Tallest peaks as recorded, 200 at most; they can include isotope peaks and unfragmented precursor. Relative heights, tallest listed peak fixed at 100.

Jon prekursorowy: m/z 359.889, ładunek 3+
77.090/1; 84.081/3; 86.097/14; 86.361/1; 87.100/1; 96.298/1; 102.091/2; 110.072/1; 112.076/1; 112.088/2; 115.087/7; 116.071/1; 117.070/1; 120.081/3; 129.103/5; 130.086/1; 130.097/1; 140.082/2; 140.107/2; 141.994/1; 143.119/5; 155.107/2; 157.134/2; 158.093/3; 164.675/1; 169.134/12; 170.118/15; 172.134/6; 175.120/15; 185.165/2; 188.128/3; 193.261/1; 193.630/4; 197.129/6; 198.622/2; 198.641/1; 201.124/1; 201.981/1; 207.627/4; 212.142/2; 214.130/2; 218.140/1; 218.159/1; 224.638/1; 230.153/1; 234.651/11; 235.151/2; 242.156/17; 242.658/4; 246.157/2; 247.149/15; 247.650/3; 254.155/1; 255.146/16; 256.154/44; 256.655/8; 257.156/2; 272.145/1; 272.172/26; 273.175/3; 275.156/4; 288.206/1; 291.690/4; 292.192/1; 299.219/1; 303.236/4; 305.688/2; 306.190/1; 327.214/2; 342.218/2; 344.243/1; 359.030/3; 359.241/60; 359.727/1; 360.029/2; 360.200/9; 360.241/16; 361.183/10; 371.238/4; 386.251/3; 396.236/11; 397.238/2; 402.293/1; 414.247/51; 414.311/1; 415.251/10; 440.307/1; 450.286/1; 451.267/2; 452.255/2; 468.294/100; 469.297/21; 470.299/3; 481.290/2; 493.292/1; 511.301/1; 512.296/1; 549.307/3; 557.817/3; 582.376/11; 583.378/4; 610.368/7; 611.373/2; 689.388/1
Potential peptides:
* GRLSPVPVPR (prob. 0.99)
Molecular formula: C48H84N16O12; Bonds covered: 8 of 9; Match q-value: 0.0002; Protein: RNA-binding protein Raly (RALY, Q9UKM9); Protein's organism: Homo sapiens; Measured neutral mass: 1076.645 Da; Stretches of unproven order: G1-R2
Assigned peaks:
86.097 → immonium L/I
87.100 → immonium L/I iso1
112.088 → immonium R-NH3
155.107 → b3-H2O++
158.093 → y1-NH3+
169.134 → internal PV-CO
175.120 → y1+
197.129 → internal PV
198.622 → b4-H2O++
201.124 → internal LS
207.627 → b4++
214.130 → b2+
234.651 → y4++
235.151 → y4++ iso1
247.149 → b5-H2O++
247.650 → b5-H2O++ iso1
255.146 → y2-NH3+
256.154 → b5++
256.655 → b5++ iso1
257.156 → b5++ iso2
272.172 → y2+
273.175 → y2+ iso1
299.219 → a3+
305.688 → b6++
306.190 → b6++ iso1
327.214 → b3+
371.238 → y3+
386.251 → a4+
396.236 → b4-H2O+
397.238 → b4-H2O+ iso1
414.247 → b4+
415.251 → b4+ iso1
450.286 → y4-H2O+
451.267 → y4-NH3+
468.294 → y4+
469.297 → y4+ iso1
470.299 → y4+ iso2
493.292 → b5-H2O+
511.301 → b5+
582.376 → a6+
583.378 → a6+ iso1
610.368 → b6+
611.373 → b6+ iso1

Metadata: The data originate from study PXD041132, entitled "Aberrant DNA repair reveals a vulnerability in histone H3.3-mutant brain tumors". Sample source (organism): Homo sapiens. Recorded for this sample: strain: U2OS; material: cells (histone gel bands from total extract). The proteins underwent trypsin digestion. Instrument = Q Exactive HF; fragmentation = HCD.